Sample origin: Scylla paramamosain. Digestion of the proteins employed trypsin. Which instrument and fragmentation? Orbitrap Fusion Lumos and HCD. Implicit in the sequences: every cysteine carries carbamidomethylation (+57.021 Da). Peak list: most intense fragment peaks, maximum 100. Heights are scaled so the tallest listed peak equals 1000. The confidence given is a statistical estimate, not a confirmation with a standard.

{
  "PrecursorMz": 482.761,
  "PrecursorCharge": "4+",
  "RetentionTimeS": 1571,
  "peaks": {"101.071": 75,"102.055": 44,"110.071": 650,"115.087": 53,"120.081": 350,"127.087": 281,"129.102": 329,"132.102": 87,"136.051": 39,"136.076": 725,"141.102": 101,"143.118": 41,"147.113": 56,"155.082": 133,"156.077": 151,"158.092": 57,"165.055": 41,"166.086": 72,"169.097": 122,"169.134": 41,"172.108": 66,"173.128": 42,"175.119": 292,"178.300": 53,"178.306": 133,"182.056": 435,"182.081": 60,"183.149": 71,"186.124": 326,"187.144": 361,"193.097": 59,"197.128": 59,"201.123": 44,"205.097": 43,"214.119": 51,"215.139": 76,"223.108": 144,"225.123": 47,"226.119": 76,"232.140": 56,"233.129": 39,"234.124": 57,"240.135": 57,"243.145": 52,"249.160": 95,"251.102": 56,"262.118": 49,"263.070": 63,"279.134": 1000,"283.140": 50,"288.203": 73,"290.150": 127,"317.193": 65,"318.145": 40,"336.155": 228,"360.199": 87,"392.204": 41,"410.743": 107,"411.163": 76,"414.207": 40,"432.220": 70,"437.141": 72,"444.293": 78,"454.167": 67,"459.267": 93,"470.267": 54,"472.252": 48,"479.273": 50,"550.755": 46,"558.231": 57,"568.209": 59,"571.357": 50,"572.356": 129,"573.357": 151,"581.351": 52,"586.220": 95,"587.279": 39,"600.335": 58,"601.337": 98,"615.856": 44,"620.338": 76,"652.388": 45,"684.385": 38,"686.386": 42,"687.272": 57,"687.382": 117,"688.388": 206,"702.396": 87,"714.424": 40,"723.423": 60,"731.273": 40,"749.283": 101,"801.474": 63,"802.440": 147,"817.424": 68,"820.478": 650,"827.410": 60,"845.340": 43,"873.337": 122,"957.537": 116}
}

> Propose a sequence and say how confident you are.
NVTINFGPQHPAAHGVLR
How sure: 0.99

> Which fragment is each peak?
101.071 imm(Q), 110.071 imm(H), 120.081 imm(F), 158.092 y1-NH3, 175.119 y1, 186.124 a2, 214.119 b2, 240.135 PAA internal, 283.140 GPQ internal, 288.203 y2, 410.743 y8²⁺, 444.293 y4, 479.273 y9²⁺, 581.351 y5, 620.338 y12²⁺, 652.388 y6, 723.423 y7, 820.478 y8, 957.537 y9

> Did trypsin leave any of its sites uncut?
Count: 0.

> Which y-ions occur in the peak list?
y1, y2, y4, y5, y6, y7, y8, y9 and y12.

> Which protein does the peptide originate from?
Complex I-49kD (O3P69_011595, A0AAW0T8G9), residues 85 to 102.